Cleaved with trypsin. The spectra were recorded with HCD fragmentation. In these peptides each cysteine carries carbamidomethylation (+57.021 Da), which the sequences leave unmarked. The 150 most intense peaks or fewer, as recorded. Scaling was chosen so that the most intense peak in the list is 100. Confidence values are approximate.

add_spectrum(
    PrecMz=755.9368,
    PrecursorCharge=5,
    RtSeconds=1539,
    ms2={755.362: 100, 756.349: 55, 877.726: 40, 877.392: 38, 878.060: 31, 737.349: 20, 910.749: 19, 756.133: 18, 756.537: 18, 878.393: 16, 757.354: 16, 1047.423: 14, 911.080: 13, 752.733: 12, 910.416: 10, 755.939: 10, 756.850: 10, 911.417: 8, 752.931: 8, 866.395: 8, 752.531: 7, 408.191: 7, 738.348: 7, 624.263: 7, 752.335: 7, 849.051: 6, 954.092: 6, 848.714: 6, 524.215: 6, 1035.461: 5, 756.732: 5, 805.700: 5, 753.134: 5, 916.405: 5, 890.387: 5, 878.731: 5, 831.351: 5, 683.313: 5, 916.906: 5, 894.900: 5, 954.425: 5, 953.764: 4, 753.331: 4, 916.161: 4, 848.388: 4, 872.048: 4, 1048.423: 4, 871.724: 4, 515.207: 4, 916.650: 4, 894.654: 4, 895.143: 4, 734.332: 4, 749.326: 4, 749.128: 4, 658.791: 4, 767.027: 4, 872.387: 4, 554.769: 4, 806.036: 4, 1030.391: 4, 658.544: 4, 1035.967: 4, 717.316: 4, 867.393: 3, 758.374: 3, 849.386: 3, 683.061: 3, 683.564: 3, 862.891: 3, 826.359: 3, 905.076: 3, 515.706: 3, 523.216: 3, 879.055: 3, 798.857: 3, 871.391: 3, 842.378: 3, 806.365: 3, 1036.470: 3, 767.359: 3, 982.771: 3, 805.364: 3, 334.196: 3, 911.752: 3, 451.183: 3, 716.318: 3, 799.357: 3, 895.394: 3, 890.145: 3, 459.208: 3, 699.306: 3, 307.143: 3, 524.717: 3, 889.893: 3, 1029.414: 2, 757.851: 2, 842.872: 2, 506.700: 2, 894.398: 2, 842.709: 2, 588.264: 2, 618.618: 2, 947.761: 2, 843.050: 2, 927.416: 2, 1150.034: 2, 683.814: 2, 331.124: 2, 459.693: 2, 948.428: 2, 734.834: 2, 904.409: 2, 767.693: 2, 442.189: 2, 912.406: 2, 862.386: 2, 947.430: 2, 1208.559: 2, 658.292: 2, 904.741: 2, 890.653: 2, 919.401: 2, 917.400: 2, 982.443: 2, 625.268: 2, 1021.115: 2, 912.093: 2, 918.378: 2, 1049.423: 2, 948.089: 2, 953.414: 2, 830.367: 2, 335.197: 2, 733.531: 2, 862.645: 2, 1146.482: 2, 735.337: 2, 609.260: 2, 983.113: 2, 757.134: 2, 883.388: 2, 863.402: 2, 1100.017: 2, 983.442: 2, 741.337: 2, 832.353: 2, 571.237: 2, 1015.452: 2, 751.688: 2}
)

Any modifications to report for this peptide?
No, none to report.

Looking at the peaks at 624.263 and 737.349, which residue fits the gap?
The distance between the peaks is 113.086, which fits the residue mass of leucine or isoleucine (L/I), 113.084.

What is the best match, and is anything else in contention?
1. NSEKEQDSEVSEDTKSEEKETEENKELTDTCK - very strong

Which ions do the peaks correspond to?
307.143 = y2; 331.124 = b3; 408.191 = y3; 442.189 = b4-NH3; 451.183 = b8-NH3²⁺; 459.208 = int ELTD; 459.693 = b8²⁺; 515.207 = b9-H2O²⁺; 515.706 = b9-H2O²⁺ iso1; 523.216 = y4; 524.215 = b9²⁺; 524.717 = b9²⁺ iso1; 554.769 = y9²⁺; 571.237 = b5-NH3; 588.264 = b5; 618.618 = y15³⁺; 624.263 = y5; 625.268 = y5 iso1; 716.318 = b6; 734.332 = y12²⁺; 734.834 = y12²⁺ iso1; 735.337 = y12²⁺ iso2; 737.349 = y6; 738.348 = y6 iso1; 752.335 = parent-H2O⁵⁺; 752.531 = parent-NH3⁵⁺; 752.733 = parent-NH3⁵⁺ iso1; 752.931 = parent-NH3⁵⁺ iso2; 753.134 = parent-NH3⁵⁺ iso3; 755.939 = parent⁵⁺; 756.133 = parent⁵⁺ iso1; 767.027 = y19³⁺; 767.359 = y19³⁺ iso1; 767.693 = y19³⁺ iso2; 798.857 = y13²⁺; 799.357 = y13²⁺ iso1; 805.364 = y20³⁺; 805.700 = y20³⁺ iso1; 806.036 = y20³⁺ iso2; 806.365 = y20³⁺ iso3; 831.351 = b7; 832.353 = b7 iso1; 848.388 = y21³⁺; 862.891 = y14²⁺; 866.395 = y7; 867.393 = y7 iso1; 877.392 = y22³⁺; 877.726 = y22³⁺ iso1; 878.060 = y22³⁺ iso2; 878.393 = y22³⁺ iso3; 890.387 = a8; 910.416 = y23³⁺; 910.749 = y23³⁺ iso1; 911.080 = y23³⁺ iso2; 911.417 = y23³⁺ iso3; 918.378 = b8; 927.416 = y15²⁺; 953.414 = y24³⁺; 982.443 = y25³⁺; 982.771 = y25³⁺ iso1; 983.113 = y25³⁺ iso2; 983.442 = y25³⁺ iso3; 1029.414 = b9-H2O; 1030.391 = b9-NH3; 1035.461 = y17²⁺; 1035.967 = y17²⁺ iso1; 1036.470 = y17²⁺ iso2; 1047.423 = b9; 1048.423 = b9 iso1; 1049.423 = b9 iso2; 1146.482 = b10; 1150.034 = y19²⁺